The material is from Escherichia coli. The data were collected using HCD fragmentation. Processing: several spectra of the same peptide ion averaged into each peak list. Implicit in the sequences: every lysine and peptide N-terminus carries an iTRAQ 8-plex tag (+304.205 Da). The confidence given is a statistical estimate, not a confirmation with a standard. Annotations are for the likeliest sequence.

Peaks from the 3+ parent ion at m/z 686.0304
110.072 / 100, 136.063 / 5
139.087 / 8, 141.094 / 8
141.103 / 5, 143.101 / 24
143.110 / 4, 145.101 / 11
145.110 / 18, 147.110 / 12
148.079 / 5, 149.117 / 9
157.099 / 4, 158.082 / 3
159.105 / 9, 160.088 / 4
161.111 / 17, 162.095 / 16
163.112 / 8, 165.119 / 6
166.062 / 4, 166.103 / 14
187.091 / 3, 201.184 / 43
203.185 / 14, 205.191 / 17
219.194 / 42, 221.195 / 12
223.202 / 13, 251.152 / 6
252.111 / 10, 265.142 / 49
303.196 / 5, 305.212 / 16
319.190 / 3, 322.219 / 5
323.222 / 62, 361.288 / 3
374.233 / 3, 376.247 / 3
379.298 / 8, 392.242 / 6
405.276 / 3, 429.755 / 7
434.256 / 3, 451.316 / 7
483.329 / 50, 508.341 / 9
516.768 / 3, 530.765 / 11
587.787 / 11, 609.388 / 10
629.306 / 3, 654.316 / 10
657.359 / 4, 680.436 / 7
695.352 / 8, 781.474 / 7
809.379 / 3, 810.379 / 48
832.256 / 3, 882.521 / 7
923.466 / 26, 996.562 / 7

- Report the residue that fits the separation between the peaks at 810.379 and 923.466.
  Subtraction gives 113.087, which matches the residue mass of leucine or isoleucine (L/I) (113.084).

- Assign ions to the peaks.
  451.316: y1 +K | 508.341: y2 +G | 609.388: y3 +T | 781.474: y5 +TA | 882.521: y6 +T | 996.562: y7 +N | 392.242: b1 +S | 695.352: b4 +TSD | 810.379: b5 +D | 923.466: b6 +I | 530.765: b7^2+ +H | 587.787: b8^2+ +N | 629.306: b9-H2O^2+ | 110.072: imm(H) | 305.212: intact tag

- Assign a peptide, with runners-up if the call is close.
  1. STSDDIHNTTATGK: 99%